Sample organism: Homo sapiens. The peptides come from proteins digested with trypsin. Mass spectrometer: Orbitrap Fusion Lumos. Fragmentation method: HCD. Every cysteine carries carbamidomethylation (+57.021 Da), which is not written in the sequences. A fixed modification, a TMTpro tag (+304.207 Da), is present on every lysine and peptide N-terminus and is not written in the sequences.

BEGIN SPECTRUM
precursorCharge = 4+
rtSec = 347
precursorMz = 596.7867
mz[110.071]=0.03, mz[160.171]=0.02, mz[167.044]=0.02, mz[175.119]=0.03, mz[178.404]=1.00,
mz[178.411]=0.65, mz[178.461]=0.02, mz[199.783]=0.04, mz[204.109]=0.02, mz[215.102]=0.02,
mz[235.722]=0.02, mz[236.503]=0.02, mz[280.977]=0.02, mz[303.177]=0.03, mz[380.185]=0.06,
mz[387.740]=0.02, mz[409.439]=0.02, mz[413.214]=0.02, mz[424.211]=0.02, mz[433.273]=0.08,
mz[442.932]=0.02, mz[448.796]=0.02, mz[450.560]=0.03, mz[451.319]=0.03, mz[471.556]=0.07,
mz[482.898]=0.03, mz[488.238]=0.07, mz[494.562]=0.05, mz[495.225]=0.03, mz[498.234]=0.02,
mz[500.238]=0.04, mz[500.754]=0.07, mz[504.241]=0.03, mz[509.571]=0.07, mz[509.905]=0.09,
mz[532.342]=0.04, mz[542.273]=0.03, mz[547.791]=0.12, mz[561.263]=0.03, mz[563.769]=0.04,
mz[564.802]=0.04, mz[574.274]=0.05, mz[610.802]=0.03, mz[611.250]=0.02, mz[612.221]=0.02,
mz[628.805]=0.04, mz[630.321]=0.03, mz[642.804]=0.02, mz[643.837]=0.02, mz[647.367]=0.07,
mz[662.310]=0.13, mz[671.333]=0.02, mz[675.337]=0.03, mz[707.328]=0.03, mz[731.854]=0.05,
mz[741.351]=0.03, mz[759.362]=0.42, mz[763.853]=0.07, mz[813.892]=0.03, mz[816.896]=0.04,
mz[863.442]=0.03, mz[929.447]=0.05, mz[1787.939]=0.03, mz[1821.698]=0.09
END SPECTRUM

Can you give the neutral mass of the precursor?
2383.118 Da, where the mass equals 4 times (m/z − 1.00728).

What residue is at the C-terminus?
Arginine, symbol R.

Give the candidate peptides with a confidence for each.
{"QVDSEHM[Oxidation]HQNVPTEEQR": "99%"}

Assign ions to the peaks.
{"175.12": "y1", "303.18": "y2", "561.26": "y4", "662.31": "y5", "759.36": "y6", "380.19": "y6++", "433.27": "b1", "532.34": "b2", "647.37": "b3", "863.44": "b5", "500.75": "b6++", "574.27": "b7++", "642.80": "b8++", "471.56": "b9+++", "763.85": "b10++", "509.57": "b10+++", "741.35": "y6-H2O", "110.07": "imm H", "509.91": "b10+++ iso1"}

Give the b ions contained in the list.
b1, b2, b3, b5, b6, b7, b8, b9 and b10.

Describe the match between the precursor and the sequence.
The m/z calculates to 596.7860, so the error is +1.2 ppm.